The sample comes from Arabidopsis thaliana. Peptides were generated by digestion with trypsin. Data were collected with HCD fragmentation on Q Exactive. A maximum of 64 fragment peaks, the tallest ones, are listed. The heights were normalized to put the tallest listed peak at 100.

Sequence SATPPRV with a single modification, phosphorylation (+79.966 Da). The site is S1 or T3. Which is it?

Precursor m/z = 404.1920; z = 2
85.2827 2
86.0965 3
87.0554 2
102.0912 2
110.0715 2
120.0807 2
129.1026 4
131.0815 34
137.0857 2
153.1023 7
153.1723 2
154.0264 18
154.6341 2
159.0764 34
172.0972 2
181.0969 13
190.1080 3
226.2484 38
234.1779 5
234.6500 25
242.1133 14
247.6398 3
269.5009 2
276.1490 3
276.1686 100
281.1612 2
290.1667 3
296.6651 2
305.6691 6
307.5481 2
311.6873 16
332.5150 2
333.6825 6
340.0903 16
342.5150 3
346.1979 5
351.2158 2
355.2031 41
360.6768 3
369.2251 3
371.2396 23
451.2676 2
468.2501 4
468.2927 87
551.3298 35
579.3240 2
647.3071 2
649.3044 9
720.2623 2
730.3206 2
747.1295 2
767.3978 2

Site = T3; peptide = SAT[Phospho]PPRV. Agreement with b2 at 159.0764, y6²⁺ at 360.6768 and y5 at 649.3044 is found for T3 but not for S1.

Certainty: 0.99
Explained peaks: a2 131.08 | b2 159.08 | y4²⁺ 234.65 | b3-H3PO4 242.11 | y5-H3PO4²⁺ 276.17 | b6-H3PO4²⁺ 296.67 | y6-H3PO4²⁺ 311.69 | b3 340.09 | PPR internal 351.22 | parent-H3PO4²⁺ 355.20 | y6²⁺ 360.68 | y3 371.24 | y4-NH3 451.27 | y4 468.29 | y5-H3PO4 551.33 | y5 649.30